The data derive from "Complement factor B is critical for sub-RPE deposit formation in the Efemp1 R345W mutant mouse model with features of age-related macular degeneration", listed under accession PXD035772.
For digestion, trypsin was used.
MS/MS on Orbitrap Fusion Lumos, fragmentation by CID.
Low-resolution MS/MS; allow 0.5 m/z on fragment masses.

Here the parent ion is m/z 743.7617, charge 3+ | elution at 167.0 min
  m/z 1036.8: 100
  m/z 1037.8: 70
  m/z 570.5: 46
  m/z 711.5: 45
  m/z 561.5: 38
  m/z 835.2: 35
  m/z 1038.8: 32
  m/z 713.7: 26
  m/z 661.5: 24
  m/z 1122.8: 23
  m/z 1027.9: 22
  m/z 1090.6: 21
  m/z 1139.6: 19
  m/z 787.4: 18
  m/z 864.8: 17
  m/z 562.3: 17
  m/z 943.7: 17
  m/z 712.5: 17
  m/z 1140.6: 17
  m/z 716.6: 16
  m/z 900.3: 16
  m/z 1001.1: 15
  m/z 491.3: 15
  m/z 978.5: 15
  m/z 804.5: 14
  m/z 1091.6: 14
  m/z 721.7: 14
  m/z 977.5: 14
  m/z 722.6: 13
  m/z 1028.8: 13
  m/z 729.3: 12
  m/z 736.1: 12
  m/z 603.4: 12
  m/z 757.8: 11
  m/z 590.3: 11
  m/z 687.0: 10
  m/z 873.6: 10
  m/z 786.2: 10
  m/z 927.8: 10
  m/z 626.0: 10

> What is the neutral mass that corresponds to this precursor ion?
2228.263 Da, where the mass equals 3 times (m/z − 1.00728).

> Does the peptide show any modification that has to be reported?
Yes. Modification list: a TMT 6/10/11-plex tag on the N-terminus, oxidation to kynurenine on W7 and a TMT 6/10/11-plex tag on K17.

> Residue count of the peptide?
17 amino acid residues.

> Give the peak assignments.
561.5 = y4, 562.3 = y4 isotope, 570.5 = y9++, 603.4 = b4, 716.6 = b5, 757.8 = y12++, 787.4 = b6, 835.2 = b13++, 864.8 = y14++, 900.3 = y15++, 927.8 = b16++, 943.7 = y16++, 977.5 = b7, 1090.6 = b8, 1091.6 = b8 isotope, 1139.6 = y9, 1140.6 = y9 isotope

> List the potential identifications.
[+229.1629]-NSATLAW[+3.9949]LPPLRDGGAK[+229.1629]
Posterior probability: 0.90

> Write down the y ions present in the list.
y4, y9, y12, y14, y15 and y16.

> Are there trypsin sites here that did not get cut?
Cleavage did not occur after R12; the total is 1.

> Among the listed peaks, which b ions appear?
b4, b5, b6, b7, b8, b13 and b16.